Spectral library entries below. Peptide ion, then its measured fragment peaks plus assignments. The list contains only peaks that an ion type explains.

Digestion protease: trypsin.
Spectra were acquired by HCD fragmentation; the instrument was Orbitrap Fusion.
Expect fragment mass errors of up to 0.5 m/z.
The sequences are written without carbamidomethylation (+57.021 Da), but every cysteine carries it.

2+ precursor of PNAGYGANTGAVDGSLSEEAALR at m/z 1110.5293
283.19	58	b3
475.22	31	a5
503.40	30	b5
559.28	37	y5
631.37	54	b7
688.20	29	y6 or y14²⁺
728.31	32	b8-NH3
745.12	70	b8
775.63	53	y7
1032.49	34	y10
1147.42	93	y11
1188.63	49	b13
1189.76	34	b13+i
1246.62	60	y12
1332.66	30	b15
1374.68	100	y14
1475.84	39	y15
1476.87	44	y15+i
1717.71	35	y18
Estimated confidence: 99%

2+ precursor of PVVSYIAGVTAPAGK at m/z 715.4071
169.13	75	a2
187.15	39	y2-NH3
197.15	88	b2
296.14	50	b3
365.21	18	b4-H2O
372.22	100	y4
373.12	12	y4+i
383.16	18	b4
443.26	25	y5
528.33	24	b5-H2O
544.33	25	y6
546.33	24	b5
643.33	14	y7
659.42	21	b6
700.41	44	y8
701.25	18	y8+i
706.55	21	prec-H2O²⁺
771.55	69	y9
772.56	28	y9+i
884.52	70	y10
885.47	14	y10+i
1047.60	26	y11
1048.56	14	y11+i
1134.56	46	y12
1135.54	29	y12+i
1215.66	24	y13-H2O
1233.67	63	y13
1234.65	29	y13+i
Estimated confidence: 99%

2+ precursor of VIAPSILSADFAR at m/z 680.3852
157.07	17	y1-H2O
175.11	14	y1
185.14	80	a2
213.23	74	b2
284.16	18	b3
393.23	12	y3
508.17	17	y4
538.86	73	y10²⁺
574.41	40	y11²⁺
579.38	13	y5
666.30	49	y6
667.30	17	y6+i
671.32	11	prec-H2O²⁺
779.43	71	y7
780.33	33	y7+i
892.62	27	y8
893.55	11	y8+i
979.52	41	y9
1076.57	100	y10
1077.55	41	y10+i
1147.56	41	y11
1148.51	22	y11+i
Estimated confidence: 99%